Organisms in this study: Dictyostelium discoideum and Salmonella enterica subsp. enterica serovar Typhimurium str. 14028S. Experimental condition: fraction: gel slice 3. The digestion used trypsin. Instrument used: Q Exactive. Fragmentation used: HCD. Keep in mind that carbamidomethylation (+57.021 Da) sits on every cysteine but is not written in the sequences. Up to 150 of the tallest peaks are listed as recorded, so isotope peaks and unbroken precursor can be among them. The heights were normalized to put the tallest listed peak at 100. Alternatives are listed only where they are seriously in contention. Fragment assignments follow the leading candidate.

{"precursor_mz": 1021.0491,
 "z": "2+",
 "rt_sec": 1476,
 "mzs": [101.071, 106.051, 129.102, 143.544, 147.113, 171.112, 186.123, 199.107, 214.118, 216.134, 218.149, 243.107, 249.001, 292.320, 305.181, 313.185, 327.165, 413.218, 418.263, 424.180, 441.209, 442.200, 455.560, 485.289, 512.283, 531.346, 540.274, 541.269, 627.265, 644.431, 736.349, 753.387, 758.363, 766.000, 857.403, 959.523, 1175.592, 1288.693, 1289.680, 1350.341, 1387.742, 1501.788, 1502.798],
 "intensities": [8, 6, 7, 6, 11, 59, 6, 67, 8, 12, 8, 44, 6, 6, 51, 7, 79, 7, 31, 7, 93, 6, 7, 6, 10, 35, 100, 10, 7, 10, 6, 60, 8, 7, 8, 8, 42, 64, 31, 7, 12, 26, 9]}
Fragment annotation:
* 147.11 = y1 +K
* 218.15 = y2 +A
* 305.18 = y3 +S
* 418.26 = y4 +L
* 531.35 = y5 +L
* 644.43 = y6 +L
* 959.52 = y9 +DEA
* 1175.59 = y11 +SE
* 1288.69 = y12 +L
* 1387.74 = y13 +V
* 1501.79 = y14 +N
* 199.11 = b2 +[+27.9949]-GI
* 327.17 = b3 +Q
* 441.21 = b4 +N
* 540.27 = b5 +V
* 753.39 = b7 +NV
* 129.10 = y1-H2O
* 424.18 = b4-NH3
* 736.35 = b7-NH3
* 171.11 = a2
* 512.28 = a5
* 186.12 = int. NV-CO
* 214.12 = int. NV
* 243.11 = int. QN
* 313.19 = int. VNV
* 101.07 = immonium Q
* 1502.80 = y14 isotope
Likeliest peptide: [+27.9949]-GIQNVNVLSEDEALLLSAK - 0.85
Mods: formylation on the N-terminus; Monoisotopic mass: 2040.0739 Da; Backbone bonds with an ion: 14 of 18; Protein's organism: Dictyostelium discoideum